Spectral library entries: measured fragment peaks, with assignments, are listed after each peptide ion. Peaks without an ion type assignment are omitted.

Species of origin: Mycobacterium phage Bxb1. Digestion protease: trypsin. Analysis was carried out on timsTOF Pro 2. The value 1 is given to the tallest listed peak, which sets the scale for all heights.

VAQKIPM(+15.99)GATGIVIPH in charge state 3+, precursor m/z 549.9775
540.3503: 1.00 "b5", 635.3788: 0.90 "y6", 736.4279: 0.83 "y7", 253.1281: 0.64 "y2", 441.2809: 0.58 "internal AQKI",
545.7870: 0.55 "y11-H2O(2+)", 421.2339: 0.43 "b8(2+)", 465.2747: 0.40 "y4", 864.4957: 0.38 "y9", 544.3090: 0.36 "prec-NH3(3+)",
235.1165: 0.32 "y2-H2O", 554.7926: 0.28 "y11(2+)", 467.2954: 0.27 "internal QKIP", 366.2088: 0.26 "y3", 739.4110: 0.25 "y14(2+)",
522.3398: 0.23 "b5-H2O", 328.1964: 0.22 "internal AQK", 1070.5560: 0.20 "b11", 427.2639: 0.19 "b4", 512.3491: 0.18 "a5",
299.1679: 0.15 "b3", 774.9366: 0.15 "y15(2+)", 415.1967: 0.15 "internal IPM(+15.99)G"
ID confidence: 99%

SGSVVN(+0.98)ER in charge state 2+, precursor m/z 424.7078
518.2548: 1.00 "y4", 419.1858: 0.47 "y3", 304.1584: 0.46 "y2", 617.3234: 0.35 "y5", 704.3541: 0.34 "y6",
761.3733: 0.15 "y7", 402.1604: 0.08 "y3-NH3", 501.2319: 0.05 "y4-NH3", 313.1477: 0.05 "b4-H2O", 214.0813: 0.04 "b3-H2O",
232.0884: 0.04 "b3", 686.3428: 0.03 "y6-H2O", 527.2413: 0.02 "b6-H2O", 500.2464: 0.02 "y4-H2O", 372.1848: 0.02 "y7-H2O(2+)",
331.1642: 0.02 "b4", 401.1761: 0.02 "y3-H2O"
ID confidence: 99%